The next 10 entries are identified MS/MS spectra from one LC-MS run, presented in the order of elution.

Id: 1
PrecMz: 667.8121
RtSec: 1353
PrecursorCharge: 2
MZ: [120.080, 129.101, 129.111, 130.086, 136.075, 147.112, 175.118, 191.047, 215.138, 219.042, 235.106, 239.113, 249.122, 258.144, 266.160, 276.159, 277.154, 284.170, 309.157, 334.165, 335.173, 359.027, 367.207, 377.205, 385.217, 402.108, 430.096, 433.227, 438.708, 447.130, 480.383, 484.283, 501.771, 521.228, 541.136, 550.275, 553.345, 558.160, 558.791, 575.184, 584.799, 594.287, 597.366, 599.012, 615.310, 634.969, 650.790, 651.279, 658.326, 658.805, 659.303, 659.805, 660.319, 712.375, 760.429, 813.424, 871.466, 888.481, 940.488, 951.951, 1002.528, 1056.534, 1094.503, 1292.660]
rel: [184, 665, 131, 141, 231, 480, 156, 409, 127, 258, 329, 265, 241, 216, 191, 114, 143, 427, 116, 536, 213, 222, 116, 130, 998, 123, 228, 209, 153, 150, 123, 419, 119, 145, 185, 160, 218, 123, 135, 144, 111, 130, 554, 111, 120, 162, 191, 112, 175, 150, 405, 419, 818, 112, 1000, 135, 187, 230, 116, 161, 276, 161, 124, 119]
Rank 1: GC[+58.0055]NNQYLVTHK
Chance of being right: 0.90
Other possibilities: none
Assignments: [(760.429, "y6"), (385.217, "y3"), (129.101, "y1-H2O"), (597.366, "y5"), (147.112, "y1"), (284.170, "y2"), (484.283, "y4"), (659.805, "prec-NH3^2 isotope"), (191.047, "a2"), (659.303, "prec-NH3^2"), (1002.528, "y8"), (239.113, "TH internal"), (219.042, "b2"), (136.075, "Y immonium"), (888.481, "y7"), (430.096, "b4-NH3"), (266.160, "y2-H2O"), (871.466, "y7-NH3"), (550.275, "y9-NH3^2"), (447.130, "b4"), (658.805, "prec-H2O^2"), (575.184, "b5"), (277.154, "YL internal"), (130.086, "y1-NH3"), (558.791, "y9^2"), (558.160, "b5-NH3"), (501.771, "y8^2"), (367.207, "y3-H2O")]

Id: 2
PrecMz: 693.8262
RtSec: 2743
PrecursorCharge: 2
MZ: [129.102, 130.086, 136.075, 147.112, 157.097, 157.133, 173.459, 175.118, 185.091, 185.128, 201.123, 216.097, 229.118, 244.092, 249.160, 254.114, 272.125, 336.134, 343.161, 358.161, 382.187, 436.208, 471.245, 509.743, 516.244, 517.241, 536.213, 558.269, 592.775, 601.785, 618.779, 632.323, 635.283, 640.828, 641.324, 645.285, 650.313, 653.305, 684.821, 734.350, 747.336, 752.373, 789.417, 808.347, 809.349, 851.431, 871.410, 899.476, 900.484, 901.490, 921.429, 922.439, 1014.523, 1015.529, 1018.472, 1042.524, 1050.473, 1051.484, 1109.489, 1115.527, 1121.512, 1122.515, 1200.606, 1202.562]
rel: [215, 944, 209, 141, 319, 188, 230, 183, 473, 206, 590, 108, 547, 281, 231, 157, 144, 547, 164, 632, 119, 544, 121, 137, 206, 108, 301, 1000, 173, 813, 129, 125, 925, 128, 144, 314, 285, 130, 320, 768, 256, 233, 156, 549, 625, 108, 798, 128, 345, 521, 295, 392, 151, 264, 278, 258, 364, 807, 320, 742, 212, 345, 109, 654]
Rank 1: SPSPFHVVAEC[+58.0055]R
Chance of being right: 0.90
Other possibilities: none
Assignments: [(558.269, "y9^2"), (635.283, "y5"), (601.785, "y10^2"), (871.410, "y7"), (734.350, "y6"), (1115.527, "y9"), (1202.562, "y10"), (336.134, "y2"), (436.208, "y7^2"), (185.091, "b2"), (684.821, "prec-H2O^2"), (157.097, "a2"), (536.213, "y4"), (650.313, "y11^2"), (1018.472, "y8"), (752.373, "b7"), (516.244, "b5"), (175.118, "y1"), (592.775, "y10-H2O^2"), (254.114, "b3-H2O"), (272.125, "b3"), (509.743, "y8^2"), (653.305, "b6"), (382.187, "PFH internal"), (517.241, "b5 isotope")]

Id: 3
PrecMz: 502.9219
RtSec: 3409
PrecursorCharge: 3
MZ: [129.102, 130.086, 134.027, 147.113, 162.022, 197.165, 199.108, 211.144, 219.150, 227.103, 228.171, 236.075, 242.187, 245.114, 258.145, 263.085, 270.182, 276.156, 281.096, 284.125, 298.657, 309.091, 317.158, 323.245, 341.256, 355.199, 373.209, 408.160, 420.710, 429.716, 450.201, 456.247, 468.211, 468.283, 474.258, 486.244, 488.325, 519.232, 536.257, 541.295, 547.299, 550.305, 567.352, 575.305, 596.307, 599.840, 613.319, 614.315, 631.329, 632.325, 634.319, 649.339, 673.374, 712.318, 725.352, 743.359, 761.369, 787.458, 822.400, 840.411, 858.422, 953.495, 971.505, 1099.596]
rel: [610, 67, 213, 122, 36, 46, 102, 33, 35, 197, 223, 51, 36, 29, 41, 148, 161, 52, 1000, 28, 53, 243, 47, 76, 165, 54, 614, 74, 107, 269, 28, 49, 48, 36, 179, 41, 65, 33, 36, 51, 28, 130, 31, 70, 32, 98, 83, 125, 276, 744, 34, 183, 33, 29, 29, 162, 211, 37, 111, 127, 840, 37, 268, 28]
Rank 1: C[+58.0055]FVKLPEGTTPEK
Chance of being right: 0.90
Other possibilities: none
Assignments: [(281.096, "a2"), (858.422, "y8"), (632.325, "y6"), (373.209, "y3"), (129.102, "y1-H2O"), (631.329, "b5-H2O"), (429.716, "y8^2"), (971.505, "y9"), (309.091, "b2"), (228.171, "VK internal"), (134.027, "a1"), (761.369, "y7"), (227.103, "PE internal"), (649.339, "b5"), (474.258, "y4"), (341.256, "VKL internal"), (743.359, "y7-H2O"), (550.305, "y10^2"), (840.411, "y8-H2O"), (614.315, "y6-H2O"), (147.113, "y1"), (420.710, "y8-H2O^2"), (199.108, "TP internal"), (599.840, "y11^2"), (408.160, "b3"), (575.305, "y5"), (130.086, "y1-NH3"), (488.325, "FVKL internal"), (355.199, "y3-H2O"), (276.156, "y2"), (541.295, "y10-H2O^2"), (456.247, "y4-H2O"), (258.145, "y2-H2O"), (953.495, "y9-H2O"), (242.187, "KL internal"), (536.257, "b4"), (468.283, "KLPE internal"), (211.144, "LP internal"), (519.232, "b4-NH3"), (673.374, "y12^2"), (284.125, "PEG internal"), (1099.596, "y10")]

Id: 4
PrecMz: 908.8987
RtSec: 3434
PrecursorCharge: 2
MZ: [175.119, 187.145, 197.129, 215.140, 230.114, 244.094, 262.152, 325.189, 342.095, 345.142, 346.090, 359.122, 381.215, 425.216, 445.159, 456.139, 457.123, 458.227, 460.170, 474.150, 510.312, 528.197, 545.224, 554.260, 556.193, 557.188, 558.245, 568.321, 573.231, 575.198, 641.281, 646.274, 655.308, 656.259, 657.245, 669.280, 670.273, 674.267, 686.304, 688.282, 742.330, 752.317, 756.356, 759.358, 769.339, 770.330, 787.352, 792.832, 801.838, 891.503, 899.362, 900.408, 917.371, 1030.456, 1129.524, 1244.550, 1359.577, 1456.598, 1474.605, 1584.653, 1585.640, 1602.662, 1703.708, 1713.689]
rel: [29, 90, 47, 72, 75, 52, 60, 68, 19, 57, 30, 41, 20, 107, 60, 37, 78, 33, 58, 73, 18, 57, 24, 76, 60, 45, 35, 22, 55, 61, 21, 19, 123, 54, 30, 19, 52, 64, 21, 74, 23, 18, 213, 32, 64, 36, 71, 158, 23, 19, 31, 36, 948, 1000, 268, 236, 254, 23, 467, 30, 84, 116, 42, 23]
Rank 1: ITQDDDVIC[+58.0055]TTEYSR
Chance of being right: 0.90
Other possibilities: none
Assignments: [(1030.456, "y8"), (917.371, "y7"), (1474.605, "y12"), (1129.524, "y9"), (1359.577, "y11"), (1244.550, "y10"), (756.356, "y6"), (792.832, "y13-H2O^2"), (655.308, "y5"), (1602.662, "y13"), (425.216, "y3"), (187.145, "a2"), (1585.640, "y13-NH3"), (554.260, "y4"), (230.114, "TQ internal"), (688.282, "b6"), (474.150, "QDDD internal"), (215.140, "b2"), (787.352, "b7"), (325.189, "b3-H2O"), (769.339, "b7-H2O"), (262.152, "y2"), (445.159, "DDDV internal"), (460.170, "TQDD internal"), (345.142, "TQD internal"), (670.273, "b6-H2O"), (244.094, "QD internal"), (197.129, "b2-H2O"), (1703.708, "y14"), (359.122, "QDD internal"), (770.330, "b7-NH3"), (458.227, "b4"), (759.358, "a7"), (899.362, "y7-H2O"), (1584.653, "y13-H2O"), (346.090, "DDD internal"), (175.119, "y1"), (801.838, "y13^2"), (1456.598, "y12-H2O")]

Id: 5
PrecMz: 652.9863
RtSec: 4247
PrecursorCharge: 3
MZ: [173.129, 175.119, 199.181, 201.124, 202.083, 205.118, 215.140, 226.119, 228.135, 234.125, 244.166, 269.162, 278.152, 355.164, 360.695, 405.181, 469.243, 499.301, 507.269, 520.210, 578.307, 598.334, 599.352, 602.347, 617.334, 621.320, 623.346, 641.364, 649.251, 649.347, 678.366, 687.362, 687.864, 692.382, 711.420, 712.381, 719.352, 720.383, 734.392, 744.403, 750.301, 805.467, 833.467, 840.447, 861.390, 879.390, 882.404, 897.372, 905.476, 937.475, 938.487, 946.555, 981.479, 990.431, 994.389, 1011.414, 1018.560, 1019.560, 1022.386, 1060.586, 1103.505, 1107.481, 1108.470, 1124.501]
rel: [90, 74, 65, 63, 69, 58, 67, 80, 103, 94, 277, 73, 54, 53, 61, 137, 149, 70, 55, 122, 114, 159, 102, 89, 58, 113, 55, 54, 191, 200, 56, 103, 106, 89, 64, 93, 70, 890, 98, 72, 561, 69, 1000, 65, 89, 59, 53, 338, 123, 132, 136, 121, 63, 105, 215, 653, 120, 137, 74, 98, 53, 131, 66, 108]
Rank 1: VQAHAAAALINFTEDC[+58.0055]PK
Chance of being right: 0.90
Other possibilities: none
Assignments: [(833.467, "b9"), (720.383, "b8"), (1011.414, "y8"), (750.301, "y6"), (897.372, "y7"), (244.166, "y2"), (994.389, "y8-NH3"), (649.347, "b7"), (649.251, "y5"), (405.181, "y3"), (1107.481, "y9-NH3"), (520.210, "y4"), (946.555, "b10"), (578.307, "b6"), (1124.501, "y9"), (228.135, "b2"), (1060.586, "b11"), (692.382, "a8"), (805.467, "a9"), (1108.470, "y9-NH3 isotope"), (360.695, "b8^2"), (507.269, "b5")]

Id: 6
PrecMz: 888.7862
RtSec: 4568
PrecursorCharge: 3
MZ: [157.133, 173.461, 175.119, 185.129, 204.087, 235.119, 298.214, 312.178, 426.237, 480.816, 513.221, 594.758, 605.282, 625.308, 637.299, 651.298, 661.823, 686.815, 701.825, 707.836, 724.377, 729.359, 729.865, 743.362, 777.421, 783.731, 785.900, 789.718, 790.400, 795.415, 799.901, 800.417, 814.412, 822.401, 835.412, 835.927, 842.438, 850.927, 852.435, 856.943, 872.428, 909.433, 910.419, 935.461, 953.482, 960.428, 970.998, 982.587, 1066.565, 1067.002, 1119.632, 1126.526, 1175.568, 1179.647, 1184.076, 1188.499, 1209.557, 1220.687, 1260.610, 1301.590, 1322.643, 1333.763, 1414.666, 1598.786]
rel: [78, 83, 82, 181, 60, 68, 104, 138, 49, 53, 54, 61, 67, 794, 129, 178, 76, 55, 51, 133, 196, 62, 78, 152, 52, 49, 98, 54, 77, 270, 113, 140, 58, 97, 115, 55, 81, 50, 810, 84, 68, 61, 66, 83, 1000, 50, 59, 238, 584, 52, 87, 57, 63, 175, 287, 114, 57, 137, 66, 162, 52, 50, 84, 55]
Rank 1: ALIPHC[+58.0055]SEGKDLYILTGAVPSEHR
Chance of being right: 0.90
Other possibilities: none
Assignments: [(953.482, "y9"), (852.435, "y8"), (625.308, "y5"), (1066.565, "y10"), (1184.076, "y21^2"), (795.415, "y7"), (724.377, "y6"), (185.129, "b2"), (1179.647, "y11"), (743.362, "b13^2"), (800.417, "b14^2 isotope"), (312.178, "y2"), (835.412, "y8-NH3"), (799.901, "b14^2"), (298.214, "b3"), (935.461, "b17^2"), (175.119, "y1"), (157.133, "a2"), (661.823, "b12^2"), (235.119, "PH internal"), (605.282, "b11^2"), (1175.568, "y21-NH3^2"), (970.998, "b18^2"), (1126.526, "y20-H2O^2"), (1209.557, "b11"), (1598.786, "b14"), (789.718, "y21^3"), (1067.002, "y19^2"), (1322.643, "b12")]

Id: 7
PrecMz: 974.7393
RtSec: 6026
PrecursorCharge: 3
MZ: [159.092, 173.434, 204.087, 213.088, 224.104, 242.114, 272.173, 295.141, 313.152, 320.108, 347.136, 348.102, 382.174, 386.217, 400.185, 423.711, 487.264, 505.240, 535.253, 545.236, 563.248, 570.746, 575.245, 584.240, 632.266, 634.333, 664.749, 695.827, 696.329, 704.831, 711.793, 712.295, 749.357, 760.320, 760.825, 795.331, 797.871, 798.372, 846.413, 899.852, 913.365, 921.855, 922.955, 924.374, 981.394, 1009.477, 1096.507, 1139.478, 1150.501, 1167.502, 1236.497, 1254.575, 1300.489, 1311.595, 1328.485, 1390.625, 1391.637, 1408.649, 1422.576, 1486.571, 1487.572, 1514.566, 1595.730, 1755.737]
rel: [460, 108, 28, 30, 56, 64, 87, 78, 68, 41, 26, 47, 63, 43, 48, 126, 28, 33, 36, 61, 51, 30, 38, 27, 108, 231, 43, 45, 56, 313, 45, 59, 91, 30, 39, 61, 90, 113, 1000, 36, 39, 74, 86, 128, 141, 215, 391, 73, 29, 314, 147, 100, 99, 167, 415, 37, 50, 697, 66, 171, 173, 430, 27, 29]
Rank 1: TRDGSDYEGWC[+58.0055]WPGSASYPDFTNPR
Chance of being right: 0.90
Other possibilities: none
Assignments: [(846.413, "y7"), (1408.649, "y13"), (159.092, "W immonium"), (1514.566, "b12"), (1328.485, "b11"), (1096.507, "y9"), (704.831, "y13^2"), (634.333, "y5"), (1009.477, "y8"), (1487.572, "a12 isotope"), (1486.571, "a12"), (1311.595, "y12"), (981.394, "b9"), (924.374, "b8"), (423.711, "y7^2"), (798.372, "y14^2 isotope"), (632.266, "b6"), (1254.575, "y11"), (1300.489, "a11"), (749.357, "y6"), (797.871, "y14^2"), (272.173, "y2"), (295.141, "TNP-H2O internal"), (313.152, "TNP internal"), (242.114, "PGS internal"), (795.331, "b7"), (224.104, "PGS-H2O internal"), (696.329, "y13-H2O^2 isotope"), (563.248, "PGSASY internal"), (1391.637, "y13-NH3"), (400.185, "PGSAS internal"), (348.102, "WC[+58.0055] internal"), (695.827, "y13-H2O^2"), (386.217, "y3"), (664.749, "b11^2"), (320.108, "WC[+58.0055]-CO internal"), (575.245, "PDFTN internal"), (505.240, "y8^2"), (213.088, "PD internal"), (487.264, "y4"), (584.240, "b10^2")]

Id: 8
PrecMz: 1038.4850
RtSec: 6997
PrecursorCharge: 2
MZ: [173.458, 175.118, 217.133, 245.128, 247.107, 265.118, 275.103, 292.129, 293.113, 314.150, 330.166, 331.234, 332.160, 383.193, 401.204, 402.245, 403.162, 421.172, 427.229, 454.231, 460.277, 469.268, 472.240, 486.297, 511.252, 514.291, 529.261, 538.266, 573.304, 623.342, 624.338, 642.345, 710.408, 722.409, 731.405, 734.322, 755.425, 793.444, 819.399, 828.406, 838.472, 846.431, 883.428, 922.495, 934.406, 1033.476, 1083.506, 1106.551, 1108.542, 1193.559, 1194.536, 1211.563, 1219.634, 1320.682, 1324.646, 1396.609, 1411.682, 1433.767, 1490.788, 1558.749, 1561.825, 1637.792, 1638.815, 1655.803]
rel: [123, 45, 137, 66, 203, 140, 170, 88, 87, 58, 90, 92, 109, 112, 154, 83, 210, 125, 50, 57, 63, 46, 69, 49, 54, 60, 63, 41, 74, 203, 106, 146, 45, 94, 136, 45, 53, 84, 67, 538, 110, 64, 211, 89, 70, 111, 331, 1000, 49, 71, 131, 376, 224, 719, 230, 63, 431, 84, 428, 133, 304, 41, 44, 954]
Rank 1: EYQPFSLQC[+58.0055]EAVYEALK
Chance of being right: 0.90
Other possibilities: none
Assignments: [(1655.803, "y14"), (828.406, "y14^2"), (1411.682, "y12"), (1211.563, "y10"), (1083.506, "y9"), (1324.646, "y11"), (883.428, "y15-H2O^2"), (403.162, "b3-H2O"), (623.342, "y5"), (275.103, "b2-H2O"), (265.118, "a2"), (217.133, "PF-CO internal"), (1558.749, "y13"), (1194.536, "y10-NH3"), (421.172, "b3"), (332.160, "PFS internal"), (624.338, "y5 isotope"), (722.409, "y6"), (331.234, "y3"), (922.495, "y8"), (292.129, "YQ internal"), (293.113, "b2"), (793.444, "y7"), (573.304, "PFSLQ internal"), (1193.559, "y10-H2O"), (819.399, "y14-H2O^2"), (245.128, "PF internal"), (460.277, "y4"), (314.150, "PFS-H2O internal"), (734.322, "b6-H2O"), (1638.815, "y14-H2O isotope"), (1637.792, "y14-H2O")]

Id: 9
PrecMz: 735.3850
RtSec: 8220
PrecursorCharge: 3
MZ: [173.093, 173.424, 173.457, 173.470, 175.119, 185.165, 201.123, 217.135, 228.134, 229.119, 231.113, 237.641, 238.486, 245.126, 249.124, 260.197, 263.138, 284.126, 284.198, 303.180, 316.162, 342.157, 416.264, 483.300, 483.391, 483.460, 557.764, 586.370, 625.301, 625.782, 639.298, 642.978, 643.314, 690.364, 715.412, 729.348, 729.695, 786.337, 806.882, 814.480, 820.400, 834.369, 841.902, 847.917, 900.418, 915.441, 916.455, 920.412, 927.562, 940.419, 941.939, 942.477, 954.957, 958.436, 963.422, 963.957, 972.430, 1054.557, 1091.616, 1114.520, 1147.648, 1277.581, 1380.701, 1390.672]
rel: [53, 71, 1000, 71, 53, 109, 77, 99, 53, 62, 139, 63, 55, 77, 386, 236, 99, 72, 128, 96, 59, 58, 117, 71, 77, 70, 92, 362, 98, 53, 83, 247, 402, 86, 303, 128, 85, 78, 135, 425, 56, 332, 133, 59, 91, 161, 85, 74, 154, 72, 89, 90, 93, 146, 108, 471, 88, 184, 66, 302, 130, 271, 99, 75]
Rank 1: VRLPDDC[+58.0055]TVGYIVEGLLGAR
Chance of being right: 0.90
Other possibilities: none
Assignments: [(814.480, "y8"), (586.370, "y6"), (715.412, "y7"), (1114.520, "b10"), (1277.581, "b11"), (927.562, "y9"), (958.436, "b8"), (1147.648, "y11"), (284.198, "GLL internal"), (416.264, "y4"), (303.180, "y3"), (557.764, "b10^2"), (942.477, "b17-H2O^2"), (639.298, "b11^2"), (1390.672, "b12"), (940.419, "b8-H2O"), (175.119, "y1")]

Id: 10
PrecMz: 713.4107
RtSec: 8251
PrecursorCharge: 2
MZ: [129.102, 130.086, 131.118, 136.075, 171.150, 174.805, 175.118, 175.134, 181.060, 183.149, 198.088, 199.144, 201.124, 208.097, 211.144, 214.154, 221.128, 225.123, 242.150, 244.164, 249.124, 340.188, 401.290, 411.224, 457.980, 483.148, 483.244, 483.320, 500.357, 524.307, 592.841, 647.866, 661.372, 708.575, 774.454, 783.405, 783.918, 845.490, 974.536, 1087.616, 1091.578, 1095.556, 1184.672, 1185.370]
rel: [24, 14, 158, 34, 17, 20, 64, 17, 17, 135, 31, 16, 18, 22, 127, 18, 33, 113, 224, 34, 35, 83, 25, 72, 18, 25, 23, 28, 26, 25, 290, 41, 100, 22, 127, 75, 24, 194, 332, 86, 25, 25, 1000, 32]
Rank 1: LQPLEALC[+58.0055]VILR
Chance of being right: 0.90
Other possibilities: none
Assignments: [(1184.672, "y10"), (974.536, "y8"), (592.841, "y10^2"), (242.150, "b2"), (845.490, "y7"), (183.149, "PL-CO internal"), (774.454, "y6"), (211.144, "PL internal"), (225.123, "b2-NH3"), (661.372, "y5"), (1087.616, "y9"), (340.188, "PLE internal"), (411.224, "PLEA internal"), (175.118, "y1"), (647.866, "y11-H2O^2"), (500.357, "y4"), (401.290, "y3"), (524.307, "PLEAL internal"), (214.154, "a2")]

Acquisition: The sample originates from Mus musculus. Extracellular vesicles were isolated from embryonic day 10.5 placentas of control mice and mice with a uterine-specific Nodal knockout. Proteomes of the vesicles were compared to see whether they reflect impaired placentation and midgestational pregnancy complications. The sample: material: placental extracellular vesicles; time: embryonic day 10.5; extract: size exclusion chromatography EVs, gel band. Digestion was done with trypsin. What were the spectra measured on? Orbitrap Fusion.